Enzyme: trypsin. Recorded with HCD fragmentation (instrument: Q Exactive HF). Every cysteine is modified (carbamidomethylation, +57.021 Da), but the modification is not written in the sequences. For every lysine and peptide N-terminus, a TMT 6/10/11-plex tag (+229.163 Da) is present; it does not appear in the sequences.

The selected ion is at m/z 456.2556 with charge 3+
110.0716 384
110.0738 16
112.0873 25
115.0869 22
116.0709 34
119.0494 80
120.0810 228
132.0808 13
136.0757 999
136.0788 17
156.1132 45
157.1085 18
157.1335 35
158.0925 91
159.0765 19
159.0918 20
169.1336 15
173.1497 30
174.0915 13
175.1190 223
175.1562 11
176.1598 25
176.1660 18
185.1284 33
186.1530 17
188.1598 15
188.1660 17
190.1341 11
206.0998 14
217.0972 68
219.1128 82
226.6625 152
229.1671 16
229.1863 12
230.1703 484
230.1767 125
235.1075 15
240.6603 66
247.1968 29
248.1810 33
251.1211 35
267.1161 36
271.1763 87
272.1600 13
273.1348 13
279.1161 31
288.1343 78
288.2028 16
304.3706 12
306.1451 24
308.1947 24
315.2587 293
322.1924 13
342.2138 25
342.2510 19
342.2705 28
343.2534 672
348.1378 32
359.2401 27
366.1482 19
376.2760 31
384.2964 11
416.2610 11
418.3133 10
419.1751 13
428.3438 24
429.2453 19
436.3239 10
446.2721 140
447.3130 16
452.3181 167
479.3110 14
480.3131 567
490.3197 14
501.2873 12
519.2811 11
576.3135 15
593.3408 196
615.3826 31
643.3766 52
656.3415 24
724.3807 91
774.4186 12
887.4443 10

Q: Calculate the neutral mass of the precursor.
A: The value is 1365.745 Da, the product of (m/z − 1.00728) and 3.

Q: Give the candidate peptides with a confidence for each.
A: LHYMFSALR
P(correct): 0.99

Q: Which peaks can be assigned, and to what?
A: 110.0716: Imm-H | 112.0873: Imm-R-NH3 | 120.0810: Imm-F | 136.0757: Imm-Y | 157.1085: y1-H2O+ | 157.1335: internal AL-CO | 158.0925: y1-NH3+ | 159.0765: internal SA | 175.1190: y1+ | 185.1284: internal AL | 217.0972: internal FS-H2O | 230.1703: cleaved tag | 235.1075: internal FS | 240.6603: b2++ | 251.1211: internal MF-CO | 271.1763: y2-NH3+ | 272.1600: internal SAL | 279.1161: internal MF | 288.1343: internal FSA-H2O | 288.2028: y2+ | 306.1451: internal FSA | 315.2587: a1+ | 322.1924: b3++ | 342.2138: y3-NH3+ | 343.2534: b1+ | 348.1378: internal MFS-H2O | 359.2401: y3+ | 366.1482: internal MFS | 429.2453: y4-NH3+ | 446.2721: y4+ | 452.3181: a2+ | 480.3131: b2+ | 576.3135: y5-NH3+ | 593.3408: y5+ | 615.3826: a3+ | 643.3766: b3+ | 724.3807: y6+ | 774.4186: b4+ | 887.4443: y7+

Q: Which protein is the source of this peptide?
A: WASH complex subunit 4 (WASHC4, Q2M389), residues 630 to 638.

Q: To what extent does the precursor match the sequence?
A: The calculated m/z is 456.2549, so the error is +1.4 ppm.